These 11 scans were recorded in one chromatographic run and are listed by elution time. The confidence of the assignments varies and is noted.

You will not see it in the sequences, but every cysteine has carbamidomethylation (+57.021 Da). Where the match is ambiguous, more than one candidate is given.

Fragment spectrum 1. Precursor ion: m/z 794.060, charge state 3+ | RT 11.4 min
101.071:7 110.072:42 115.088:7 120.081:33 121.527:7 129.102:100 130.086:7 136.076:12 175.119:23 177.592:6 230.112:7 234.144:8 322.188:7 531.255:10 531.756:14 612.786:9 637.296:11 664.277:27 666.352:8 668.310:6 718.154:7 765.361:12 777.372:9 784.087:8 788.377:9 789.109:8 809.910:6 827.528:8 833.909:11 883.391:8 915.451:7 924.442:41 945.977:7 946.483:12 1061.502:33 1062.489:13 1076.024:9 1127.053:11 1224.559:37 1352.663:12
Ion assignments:
m/z 175.119: y1 +R
m/z 666.352: y5
m/z 924.442: y7 +EE
m/z 1061.502: y8 +H
m/z 531.255: y8++
m/z 1224.559: y9 +Y
m/z 612.786: y9++
m/z 1352.663: y10 +K
m/z 833.909: y13++ +SNI
m/z 1076.024: y17++
m/z 915.451: b8
m/z 668.310: y10-NH3++
m/z 945.977: y15-NH3++
m/z 230.112: internal TQ
m/z 101.071: immonium Q
m/z 110.072: immonium H
m/z 120.081: immonium F
m/z 136.076: immonium Y
m/z 946.483: y15-NH3++ isotope
Peptide: KTQDQISNIKYHEEFEKSR (confidence 0.90)
PTMs: none
Molecular formula: C103H162N30O35
Explained intensity: 53%
Residues whose order the peaks leave open: K1-T2, Q3-I6, S7-N8, F15-S18

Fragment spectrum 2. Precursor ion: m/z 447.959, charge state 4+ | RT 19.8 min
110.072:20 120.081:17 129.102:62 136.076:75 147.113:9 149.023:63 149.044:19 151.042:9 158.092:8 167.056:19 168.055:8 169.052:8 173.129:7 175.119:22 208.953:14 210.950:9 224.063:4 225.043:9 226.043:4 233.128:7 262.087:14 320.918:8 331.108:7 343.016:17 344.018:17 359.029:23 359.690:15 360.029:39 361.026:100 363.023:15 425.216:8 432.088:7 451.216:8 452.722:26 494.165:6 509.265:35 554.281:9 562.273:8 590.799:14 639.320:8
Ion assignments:
m/z 175.119: y1 +R
m/z 425.216: y3 +YS
m/z 562.273: y4 +H
m/z 359.690: y5++ +R
m/z 452.722: y7++ +AD
m/z 509.265: y8++ +L
m/z 590.799: y9++ +Y
m/z 639.320: y10++ +P
m/z 262.087: b2 +M[Oxidation]N
m/z 158.092: y1-NH3
m/z 331.108: b3-H2O
m/z 494.165: b4-H2O
m/z 110.072: immonium H
m/z 136.076: immonium Y
Peptide: M[Oxidation]NSYPYLADRHYSR (confidence 0.99)
PTMs: oxidation on M1
Molecular formula: C78H113N23O24S
Explained intensity: 34%
Residues whose order the peaks leave open: M1-N2, S3-Y4, A8-D9, Y12-S13

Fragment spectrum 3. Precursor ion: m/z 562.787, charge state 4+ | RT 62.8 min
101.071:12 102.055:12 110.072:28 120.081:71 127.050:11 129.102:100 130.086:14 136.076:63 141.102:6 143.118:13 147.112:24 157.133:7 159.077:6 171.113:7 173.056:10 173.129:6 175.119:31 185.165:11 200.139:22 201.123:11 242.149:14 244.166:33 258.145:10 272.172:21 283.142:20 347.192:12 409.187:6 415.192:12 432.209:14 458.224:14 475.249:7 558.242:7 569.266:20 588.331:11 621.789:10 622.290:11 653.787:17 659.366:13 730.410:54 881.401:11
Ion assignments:
m/z 147.112: y1 +K
m/z 347.192: y3 +AE
m/z 475.249: y4 +Q
m/z 588.331: y5 +I
m/z 659.366: y6 +A
m/z 730.410: y7 +A
m/z 432.209: b4
m/z 569.266: b5 +H
m/z 653.787: b11++
m/z 129.102: y1-H2O
m/z 130.086: y1-NH3
m/z 258.145: y2-H2O
m/z 458.224: y4-NH3
m/z 242.149: internal VAA
m/z 101.071: immonium Q
m/z 102.055: immonium E
m/z 110.072: immonium H
m/z 136.076: immonium Y
Peptide: KSTDHPKYSDM[Oxidation]IVAAIQAEK (confidence 0.90)
PTMs: oxidation on M11
Molecular formula: C97H158N26O33S
Explained intensity: 56%
Residues whose order the peaks leave open: K1-D4, P6-M11, I12-V13, A18-E19

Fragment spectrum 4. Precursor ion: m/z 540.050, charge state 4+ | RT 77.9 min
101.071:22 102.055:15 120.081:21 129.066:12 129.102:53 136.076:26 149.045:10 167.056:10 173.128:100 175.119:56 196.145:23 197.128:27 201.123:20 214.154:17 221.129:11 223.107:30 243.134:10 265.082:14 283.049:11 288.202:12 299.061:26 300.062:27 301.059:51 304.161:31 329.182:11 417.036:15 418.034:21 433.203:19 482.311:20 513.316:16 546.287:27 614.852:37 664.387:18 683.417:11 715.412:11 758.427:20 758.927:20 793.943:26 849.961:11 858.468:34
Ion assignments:
m/z 175.119: y1 +R
m/z 288.202: y2 +L
m/z 614.852: y10++
m/z 664.387: y11++ +V
m/z 758.427: y13++ +ST
m/z 793.943: y14++ +A
m/z 858.468: y15++ +E
m/z 201.123: b2 +TV
m/z 329.182: b3 +Q
m/z 849.961: y15-NH3++
m/z 173.128: a2
m/z 101.071: immonium Q
m/z 102.055: immonium E
m/z 758.927: y13++ isotope
Peptide: TVQIEASTVEIEERGVKLR (confidence 0.99)
PTMs: none
Molecular formula: C92H161N27O32
Explained intensity: 42%
Residues whose order the peaks leave open: T1-V2, S7-T8, E10-K17

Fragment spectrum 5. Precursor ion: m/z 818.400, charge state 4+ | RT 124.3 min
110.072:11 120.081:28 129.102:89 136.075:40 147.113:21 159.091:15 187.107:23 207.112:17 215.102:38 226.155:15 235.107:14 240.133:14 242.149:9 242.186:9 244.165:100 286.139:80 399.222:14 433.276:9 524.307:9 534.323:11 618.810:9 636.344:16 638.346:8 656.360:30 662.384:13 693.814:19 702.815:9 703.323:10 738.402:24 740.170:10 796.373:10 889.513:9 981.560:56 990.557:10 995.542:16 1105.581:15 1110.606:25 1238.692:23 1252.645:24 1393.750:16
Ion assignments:
m/z 147.113: y1 +K
m/z 433.276: y4 +SAK
m/z 534.323: y5 +T
m/z 662.384: y6 +Q
m/z 889.513: y8 +NI
m/z 990.557: y9 +T
m/z 1105.581: y10 +D
m/z 1252.645: y11 +F
m/z 636.344: b6
m/z 796.373: b7 +C
m/z 702.815: b12++
m/z 129.102: y1-H2O
m/z 693.814: b12-H2O++
m/z 110.072: immonium H
m/z 120.081: immonium F
m/z 136.075: immonium Y
m/z 159.091: immonium W
m/z 703.323: b12++ isotope
Peptide: KGDVVHCWYTGTLQ[Deamidated]DGTVFDTNIQTSAKK (confidence 0.50); else KGDVVHCWYTGTLQDGTVFDTNIQTSAKK isolated at M+1 (confidence 0.35)
The 1 Da shift has two readings: isotope or deamidation.

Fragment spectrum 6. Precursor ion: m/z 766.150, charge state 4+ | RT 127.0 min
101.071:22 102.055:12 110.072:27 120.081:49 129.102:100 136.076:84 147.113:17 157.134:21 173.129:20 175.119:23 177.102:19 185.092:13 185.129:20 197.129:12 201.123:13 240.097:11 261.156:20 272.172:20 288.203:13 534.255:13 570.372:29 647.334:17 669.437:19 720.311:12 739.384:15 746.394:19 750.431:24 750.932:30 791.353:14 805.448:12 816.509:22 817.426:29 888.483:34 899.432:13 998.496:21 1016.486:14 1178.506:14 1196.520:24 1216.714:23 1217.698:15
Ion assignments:
m/z 175.119: y1 +R
m/z 272.172: y2 +P
m/z 570.372: y5 +GKI
m/z 669.437: y6 +V
m/z 816.509: y7 +F
m/z 1216.714: y11
m/z 750.431: y14++ +PSV
m/z 899.432: b9
m/z 998.496: b10 +V
m/z 805.448: y15-H2O++
m/z 101.071: immonium Q
m/z 102.055: immonium E
m/z 120.081: immonium F
m/z 136.076: immonium Y
m/z 750.932: y14++ isotope
Peptide: KYGGPPPDSVYSGQQPSVGTEIFVGKIPR isolated at M+1 (confidence 0.85); else something else (confidence 0.15)
PTMs: none
Molecular formula: C139H214N36O42
Explained intensity: 43%
Residues whose order the peaks leave open: K1-S9, Y11-Q15, P16-V18, G19-I22, G25-I27

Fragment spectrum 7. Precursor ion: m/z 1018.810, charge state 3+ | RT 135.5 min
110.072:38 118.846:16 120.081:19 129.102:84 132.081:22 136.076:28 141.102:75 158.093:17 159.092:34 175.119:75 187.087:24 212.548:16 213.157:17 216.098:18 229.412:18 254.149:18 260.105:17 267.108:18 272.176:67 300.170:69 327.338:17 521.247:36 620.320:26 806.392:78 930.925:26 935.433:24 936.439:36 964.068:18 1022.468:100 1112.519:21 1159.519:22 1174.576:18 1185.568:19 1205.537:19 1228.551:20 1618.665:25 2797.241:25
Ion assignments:
m/z 175.119: y1 +R
m/z 521.247: y4 +SCV
m/z 620.320: y5 +V
m/z 806.392: y6 +W
m/z 935.433: y7 +E
m/z 1022.468: y8 +S
m/z 1159.519: y9 +H
m/z 1618.665: y13
m/z 300.170: b2 +LW
m/z 158.093: y1-NH3
m/z 1228.551: y10-H2O
m/z 272.176: a2
m/z 260.105: internal VC
m/z 110.072: immonium H
m/z 136.076: immonium Y
m/z 159.092: immonium W
Peptide: LWN[Deamidated]TLGVCKYTVQDESHSEWVSCVR (confidence 0.60); else LWNTLGVCKYTVQDESHSEWVSCVR isolated at M+1 (confidence 0.20); else LWNTLGVCKYTVQ[Deamidated]DESHSEWVSCVR (confidence 0.10)

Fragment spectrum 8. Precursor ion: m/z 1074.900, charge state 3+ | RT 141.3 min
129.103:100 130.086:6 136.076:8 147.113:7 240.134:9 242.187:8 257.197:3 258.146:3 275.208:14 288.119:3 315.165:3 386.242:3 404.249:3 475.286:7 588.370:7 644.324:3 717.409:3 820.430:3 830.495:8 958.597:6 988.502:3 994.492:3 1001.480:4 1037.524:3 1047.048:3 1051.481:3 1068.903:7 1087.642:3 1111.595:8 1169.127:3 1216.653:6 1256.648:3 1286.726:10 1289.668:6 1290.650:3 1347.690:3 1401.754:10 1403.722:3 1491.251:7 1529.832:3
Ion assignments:
m/z 147.113: y1 +K
m/z 275.208: y2 +K
m/z 404.249: y3 +E
m/z 475.286: y4 +A
m/z 588.370: y5 +L
m/z 717.409: y6 +E
m/z 830.495: y7 +L
m/z 958.597: y8 +K
m/z 1087.642: y9 +E
m/z 1286.726: y11 +AQ
m/z 1401.754: y12 +D
m/z 1529.832: y13 +K
m/z 1047.048: y18++
m/z 1289.668: y22++
m/z 242.187: b2 +LK
m/z 644.324: b6
m/z 1001.480: b9 +ELD
m/z 129.103: y1-H2O
m/z 130.086: y1-NH3
m/z 257.197: y2-H2O
m/z 386.242: y3-H2O
m/z 1216.653: y21-NH3++
m/z 1068.903: precursor-NH3+++
m/z 240.134: internal EK-H2O
m/z 258.146: internal EK
m/z 288.119: internal GTE
m/z 315.165: internal KDA
m/z 136.076: immonium Y
Peptide: LKGTEDELDKYSEALKDAQEKLELAEKK isolated at M+1 (confidence 0.90)
PTMs: none
Molecular formula: C140H233N35O51
Explained intensity: 85%
Residues whose order the peaks leave open: L1-K2, G3-D6, E7-D9, Y11-L15, A18-Q19

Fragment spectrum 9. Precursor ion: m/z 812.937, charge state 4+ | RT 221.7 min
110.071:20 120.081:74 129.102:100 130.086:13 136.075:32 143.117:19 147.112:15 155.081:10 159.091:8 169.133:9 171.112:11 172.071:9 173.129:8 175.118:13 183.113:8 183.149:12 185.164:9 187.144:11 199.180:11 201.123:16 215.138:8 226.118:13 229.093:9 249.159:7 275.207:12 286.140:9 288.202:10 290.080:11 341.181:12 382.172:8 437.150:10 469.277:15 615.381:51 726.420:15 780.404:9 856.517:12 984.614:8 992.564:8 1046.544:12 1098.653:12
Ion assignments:
m/z 147.112: y1 +K
m/z 275.207: y2 +K
m/z 615.381: y6
m/z 856.517: y8 +LQ
m/z 984.614: y9 +K
m/z 1098.653: y10 +N
m/z 171.112: b2 +IG
m/z 129.102: y1-H2O
m/z 130.086: y1-NH3
m/z 726.420: y7-NH3
m/z 382.172: b4-NH3
m/z 143.117: a2
m/z 286.140: internal DGL
m/z 341.181: internal PGSV
m/z 437.150: internal CEF
m/z 469.277: internal PGSVK
m/z 120.081: immonium F
Peptide: IGNNFMDGLKDGIILCEFINKLQPGSVKK (confidence 0.90)
PTMs: only the fixed ones
Molecular formula: C145H238N38O42S2
Explained intensity: 60%
Residues whose order the peaks leave open: I1-G2, N3-I19, L22-Q23, P24-V27

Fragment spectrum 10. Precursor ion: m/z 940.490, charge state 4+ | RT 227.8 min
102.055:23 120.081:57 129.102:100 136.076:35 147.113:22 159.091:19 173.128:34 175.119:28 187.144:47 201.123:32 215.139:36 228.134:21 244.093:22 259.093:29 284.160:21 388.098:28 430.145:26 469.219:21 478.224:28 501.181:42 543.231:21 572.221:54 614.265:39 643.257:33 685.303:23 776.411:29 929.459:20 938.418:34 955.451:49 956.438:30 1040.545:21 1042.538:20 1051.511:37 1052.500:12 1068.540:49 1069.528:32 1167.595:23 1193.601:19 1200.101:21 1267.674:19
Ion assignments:
m/z 147.113: y1 +K
m/z 776.411: y7
m/z 1193.601: y12
m/z 955.451: b7
m/z 478.224: b7++
m/z 1167.595: b9 +IV
m/z 129.102: y1-H2O
m/z 938.418: b7-NH3
m/z 469.219: b7-H2O++
m/z 102.055: immonium E
m/z 120.081: immonium F
m/z 159.091: immonium W
Peptide: QLNHFWEIVVQDGITLITKEEASGSSVTAEEAKK isolated at M+1 (confidence 0.60); else something else (confidence 0.40)

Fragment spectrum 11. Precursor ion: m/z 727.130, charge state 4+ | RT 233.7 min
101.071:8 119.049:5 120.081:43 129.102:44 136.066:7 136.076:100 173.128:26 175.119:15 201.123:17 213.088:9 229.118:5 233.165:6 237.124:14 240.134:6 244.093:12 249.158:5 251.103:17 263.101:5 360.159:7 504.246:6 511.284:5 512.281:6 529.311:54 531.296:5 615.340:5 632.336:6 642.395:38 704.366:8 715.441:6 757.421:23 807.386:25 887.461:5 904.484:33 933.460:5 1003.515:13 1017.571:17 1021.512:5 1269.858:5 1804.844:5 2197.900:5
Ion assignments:
m/z 175.119: y1 +R
m/z 529.311: y4 +PKE
m/z 642.395: y5 +I
m/z 757.421: y6 +D
m/z 904.484: y7 +F
m/z 1017.571: y8 +L
m/z 704.366: y11++ +FDQ
m/z 807.386: b7
m/z 1021.512: b9 +IT
m/z 887.461: y7-NH3
m/z 511.284: b5-H2O
m/z 512.281: b5-NH3
m/z 1003.515: b9-H2O
m/z 173.128: internal LS-CO
m/z 201.123: internal LS
m/z 229.118: internal LD
m/z 244.093: internal DQ
m/z 263.101: internal FD
m/z 504.246: internal IFDQ
m/z 101.071: immonium Q
m/z 120.081: immonium F
m/z 136.076: immonium Y
Peptide: ASEKLDYITYLSIFDQLFDIPKER isolated at M+1 (confidence 0.90)
PTMs: none
Molecular formula: C135H206N30O41
Explained intensity: 75%
Residues whose order the peaks leave open: A1-Y7, I8-T9, Y10-I13, F14-Q16, P21-E23

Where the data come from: The sample comes from Homo sapiens. Recorded for this sample: material: primary fibroblasts; treatment: untreated control; extract: nuclear protein fraction; method: LC-MS/MS Q Exactive, data-dependent, label-free. Enzymatic digestion was performed using trypsin. MS/MS fragmentation: HCD.